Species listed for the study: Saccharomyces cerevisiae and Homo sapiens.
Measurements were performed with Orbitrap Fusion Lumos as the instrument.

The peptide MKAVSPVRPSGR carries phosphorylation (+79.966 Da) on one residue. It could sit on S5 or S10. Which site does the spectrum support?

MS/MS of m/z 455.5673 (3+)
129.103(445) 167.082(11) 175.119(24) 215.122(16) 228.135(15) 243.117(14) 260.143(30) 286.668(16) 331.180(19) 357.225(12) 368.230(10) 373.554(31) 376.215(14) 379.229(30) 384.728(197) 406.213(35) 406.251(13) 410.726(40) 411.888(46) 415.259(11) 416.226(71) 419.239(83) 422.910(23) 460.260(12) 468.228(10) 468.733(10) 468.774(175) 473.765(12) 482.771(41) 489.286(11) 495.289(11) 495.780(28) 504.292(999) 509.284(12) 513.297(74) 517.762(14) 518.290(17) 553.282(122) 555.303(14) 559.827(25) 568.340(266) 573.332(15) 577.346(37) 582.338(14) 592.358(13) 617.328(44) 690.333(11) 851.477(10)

The modified residue is S5: MKAVS(+79.97)PVRPSGR. The modification must be on S5, not on S10, to fit y5++ at 286.668, y7++ at 384.728 and y4 at 416.226.

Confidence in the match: 99%
Fragment annotation:
175.119: y1
243.117: b2-NH3
260.143: b2
286.668: y5++
331.180: b3
376.215: y7-NH3++
384.728: y7++
411.888: y11+++
416.226: y4
419.239: y8-H3PO4++
422.910: precursor-H3PO4+++
468.228: y8++
468.733: y8++ iso1
468.774: y9-H3PO4++
504.292: y10-H3PO4++
517.762: y9++
518.290: b10-H3PO4++
553.282: y10++
555.303: y5-NH3
568.340: y11-H3PO4++
617.328: y11++